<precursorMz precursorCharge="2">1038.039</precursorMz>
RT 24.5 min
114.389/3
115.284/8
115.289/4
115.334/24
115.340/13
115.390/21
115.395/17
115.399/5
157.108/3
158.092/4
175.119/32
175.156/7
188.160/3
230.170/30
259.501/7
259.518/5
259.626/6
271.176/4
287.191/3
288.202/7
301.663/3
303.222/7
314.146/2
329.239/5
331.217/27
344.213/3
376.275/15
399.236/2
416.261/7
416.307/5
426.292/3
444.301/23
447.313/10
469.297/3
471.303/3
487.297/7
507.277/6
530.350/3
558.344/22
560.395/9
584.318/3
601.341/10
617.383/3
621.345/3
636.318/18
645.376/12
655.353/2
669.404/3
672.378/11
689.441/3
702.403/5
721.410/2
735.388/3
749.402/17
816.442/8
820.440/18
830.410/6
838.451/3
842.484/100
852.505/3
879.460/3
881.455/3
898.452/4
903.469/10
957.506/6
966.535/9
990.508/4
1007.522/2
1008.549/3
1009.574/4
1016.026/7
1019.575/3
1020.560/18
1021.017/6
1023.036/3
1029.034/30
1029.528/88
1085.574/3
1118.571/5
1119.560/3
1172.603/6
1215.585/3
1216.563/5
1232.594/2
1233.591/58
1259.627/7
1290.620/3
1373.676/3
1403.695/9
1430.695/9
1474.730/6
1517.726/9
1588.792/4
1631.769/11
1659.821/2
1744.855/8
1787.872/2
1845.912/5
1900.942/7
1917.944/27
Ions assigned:
- 175.119: y1
- 288.202: y2
- 416.261: y3
- 487.297: y4
- 601.341: y5
- 672.378: y6
- 842.484: y8
- 957.506: y9
- 1085.574: y10
- 1172.603: y11
- 1259.627: y12
- 1373.676: y13
- 1430.695: y14
- 1517.726: y15
- 1631.769: y16
- 1744.855: y17
- 331.217: b1
- 444.301: b2
- 558.344: b3
- 645.376: b4
- 702.403: b5
- 816.442: b6
- 903.469: b7
- 990.508: b8
- 1118.571: b9
- 1233.591: b10
- 1290.620: b11
- 1403.695: b12
- 1474.730: b13
- 1659.821: b15
- 1787.872: b16
- 1900.942: b17
- 157.108: y1-H2O
- 158.092: y1-NH3
- 271.176: y2-NH3
- 399.236: y3-NH3
- 584.318: y5-NH3
- 655.353: y6-NH3
- 426.292: b2-H2O
- 1215.585: b10-H2O
- 1216.563: b10-NH3
- 303.222: a1
- 416.307: a2
- 530.350: a3
- 617.383: a4
- 1029.034: prec-H2O^2+
- 1029.528: prec-NH3^2+
- 314.146: internal NAQ
- 230.170: cleaved tag
ID: [TMT6plex]-TLNSGNSSQDGLANAQLR, probability 0.99
PTMs: a TMT 6/10/11-plex tag on the N-terminus; Formula: C81[13C]4H144N27[15N]O32; Monoisotopic mass: 2074.0606 Da; Explained intensity: 64%; Bonds covered: 17 of 17; Species: Oceanidesulfovibrio marinus; Order not shown by the fragments: none

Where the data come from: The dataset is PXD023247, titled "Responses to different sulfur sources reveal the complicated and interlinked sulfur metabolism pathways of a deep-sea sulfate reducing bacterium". The sample is from Oceanidesulfovibrio marinus. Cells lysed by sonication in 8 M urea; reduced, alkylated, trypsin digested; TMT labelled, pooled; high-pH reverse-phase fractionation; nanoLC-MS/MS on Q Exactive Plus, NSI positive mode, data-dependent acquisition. Enzyme: trypsin. The instrument in this experiment was Q Exactive Plus; ions were fragmented by HCD.